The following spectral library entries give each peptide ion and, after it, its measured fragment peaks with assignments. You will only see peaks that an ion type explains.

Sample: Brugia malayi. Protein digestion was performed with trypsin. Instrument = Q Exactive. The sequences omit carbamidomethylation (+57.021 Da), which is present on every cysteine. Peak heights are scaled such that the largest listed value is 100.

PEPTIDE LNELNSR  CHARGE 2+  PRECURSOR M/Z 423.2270
102.055,16 imm E; 112.087,15 imm R-NH3; 158.092,31 y1-NH3; 175.118,47 y1; 200.139,14 a2; 202.081,7 int. NS; 211.107,28 b2-NH3; 216.097,14 int. NE-CO
226.082,10 int. NE-H2O; 228.133,63 b2; 244.092,24 int. NE; 245.124,14 y2-NH3; 262.150,22 y2; 340.149,16 b3-NH3; 357.175,20 b3; 359.166,19 y3-NH3
366.683,6 y6++; 376.192,79 y3; 489.276,70 y4; 600.307,13 y5-H2O; 618.318,100 y5; 715.335,27 y6-NH3; 732.360,99 y6
How sure: 99%

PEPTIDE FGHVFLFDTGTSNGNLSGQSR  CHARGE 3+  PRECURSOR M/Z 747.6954
101.071,9 imm Q; 110.071,69 imm H; 120.081,100 imm F; 131.081,7 int. TG-CO; 158.092,9 y1-NH3; 159.076,9 int. TG; 172.071,6 int. NG; 175.118,28 y1
195.087,10 int. GH; 202.081,6 int. SN; 209.139,9 int. HV-CO; 237.135,8 int. HV; 245.124,7 y2-NH3; 261.158,7 int. FL; 262.150,11 y2; 263.102,6 int. FD
342.155,51 b3; 364.149,6 int. FDT; 390.207,7 y3; 413.228,8 a4; 441.222,19 b4; 447.230,30 y4; 532.764,8 b9++; 534.262,71 y5
552.269,8 b10-H2O++; 588.288,12 b5; 629.331,6 y6-H2O; 646.303,6 b12-H2O++; 647.343,21 y6; 688.313,8 y14-H2O++; 701.375,23 b6; 741.692,7 p-H2O+++
761.390,12 y7; 818.408,25 y8; 932.447,14 y9; 1002.449,15 y10-NH3; 1019.481,15 y10; 1064.516,10 b9
How sure: 99%

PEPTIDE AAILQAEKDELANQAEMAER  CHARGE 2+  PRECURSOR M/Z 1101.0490
101.072,25 imm Q; 102.055,16 imm E; 115.087,20 a2; 143.082,22 b2; 172.108,17 int. QA-CO; 175.119,53 y1; 183.077,9 int. AE-H2O; 185.128,12 int. AI
199.181,19 int. IL-CO; 200.103,21 int. QA; 201.087,13 int. AE; 227.175,9 int. IL; 242.150,31 int. LQ; 243.109,11 int. NQ; 245.077,14 int. DE; 256.165,100 b3
304.162,14 y2; 313.188,16 int. LQA; 329.146,17 int. QAE; 332.127,10 int. AEM; 355.235,10 int. ILQ; 369.250,26 b4; 375.201,17 y3; 444.210,11 int. AEKD
497.310,11 b5; 506.240,28 y4; 568.348,9 b6; 635.281,10 y5; 706.320,22 y6; 852.898,9 y15++; 916.929,13 y16++; 940.508,10 b9
948.418,33 y8; 973.473,11 y17++; 1019.456,53 y9; 1069.546,10 b10; 1092.529,13 p-NH3++; 1093.036,23 p-NH3++ 13C; 1132.543,24 y10; 1261.577,40 y11
1376.607,40 y12; 1504.709,24 y13; 1505.702,25 y13 13C; 1633.741,26 y14; 1634.750,44 y14 13C; 1704.778,35 y15; 1815.815,12 y16-NH3; 1832.849,11 y16
1833.851,16 y16 13C
How sure: 99%